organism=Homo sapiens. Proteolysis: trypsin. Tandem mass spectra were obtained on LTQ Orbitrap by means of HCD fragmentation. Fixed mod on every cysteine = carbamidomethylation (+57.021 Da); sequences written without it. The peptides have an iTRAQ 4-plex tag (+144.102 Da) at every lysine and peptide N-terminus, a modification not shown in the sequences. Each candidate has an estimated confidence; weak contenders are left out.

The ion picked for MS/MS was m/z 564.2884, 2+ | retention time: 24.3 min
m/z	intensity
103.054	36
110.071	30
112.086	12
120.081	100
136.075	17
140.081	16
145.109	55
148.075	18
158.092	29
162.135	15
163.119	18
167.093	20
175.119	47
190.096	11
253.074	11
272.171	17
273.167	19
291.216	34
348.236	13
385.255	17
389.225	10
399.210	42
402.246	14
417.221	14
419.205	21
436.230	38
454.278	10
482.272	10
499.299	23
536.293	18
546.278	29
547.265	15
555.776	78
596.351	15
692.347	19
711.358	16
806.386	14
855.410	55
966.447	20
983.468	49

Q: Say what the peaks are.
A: 120.08 F immonium, 555.78 precursor-NH3 2+, 145.11 intact tag, 855.41 y8, 175.12 y1, 399.21 b3-H2O, 436.23 y4, 158.09 y1-NH3, 546.28 b4-H2O, 419.21 y4-NH3, 273.17 b1, 692.35 b5, 711.36 y6, 547.27 b4-NH3, 417.22 b3, 806.39 b7, 112.09 R-NH3 immonium, 389.23 a3

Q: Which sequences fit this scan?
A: QGSFQGGFR, probability 99%

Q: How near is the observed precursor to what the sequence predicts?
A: By calculation the m/z is 564.2893, which means an error of -1.7 ppm.

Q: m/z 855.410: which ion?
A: The ion at m/z 855.410 is y8, corresponding to the last 8 residues (GSFQGGFR), charge 1+.